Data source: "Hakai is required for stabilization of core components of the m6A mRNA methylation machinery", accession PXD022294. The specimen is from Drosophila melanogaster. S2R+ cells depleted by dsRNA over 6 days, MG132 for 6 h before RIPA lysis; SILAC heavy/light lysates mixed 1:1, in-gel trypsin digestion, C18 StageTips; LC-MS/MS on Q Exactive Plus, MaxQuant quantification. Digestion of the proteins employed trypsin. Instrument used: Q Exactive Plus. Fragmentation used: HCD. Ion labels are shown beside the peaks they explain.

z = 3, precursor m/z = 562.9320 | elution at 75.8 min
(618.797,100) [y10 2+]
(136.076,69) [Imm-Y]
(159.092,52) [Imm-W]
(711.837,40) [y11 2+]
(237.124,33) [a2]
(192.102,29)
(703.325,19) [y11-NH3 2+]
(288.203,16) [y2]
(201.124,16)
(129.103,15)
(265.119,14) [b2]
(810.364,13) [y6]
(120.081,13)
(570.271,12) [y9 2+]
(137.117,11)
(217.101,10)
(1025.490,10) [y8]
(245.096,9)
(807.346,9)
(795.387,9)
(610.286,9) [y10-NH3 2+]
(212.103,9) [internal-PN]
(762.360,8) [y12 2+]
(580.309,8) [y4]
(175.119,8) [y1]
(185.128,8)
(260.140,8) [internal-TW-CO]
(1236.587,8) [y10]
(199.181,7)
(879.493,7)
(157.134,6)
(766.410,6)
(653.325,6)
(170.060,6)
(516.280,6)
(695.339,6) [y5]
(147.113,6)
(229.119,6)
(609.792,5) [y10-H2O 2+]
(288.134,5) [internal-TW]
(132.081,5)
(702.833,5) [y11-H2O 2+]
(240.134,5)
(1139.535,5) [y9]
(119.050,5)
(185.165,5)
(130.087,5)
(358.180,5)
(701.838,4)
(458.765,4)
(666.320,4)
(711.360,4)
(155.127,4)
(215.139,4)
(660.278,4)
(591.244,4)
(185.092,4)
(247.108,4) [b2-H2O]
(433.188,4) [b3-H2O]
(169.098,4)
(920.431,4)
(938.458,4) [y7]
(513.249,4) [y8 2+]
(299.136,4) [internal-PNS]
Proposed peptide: YTWPNSKDDYELR - secure, 99%
Modifications: none | Precursor mass error: +3.3 ppm | Share of listed intensity explained: 65% | Backbone bonds with an ion: 11 of 12 | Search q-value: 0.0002 | Protein: non-specific serine/threonine protein kinase (fray, A0A126GUV7) | Location: 184-196 | Measured neutral mass: 1685.774 Da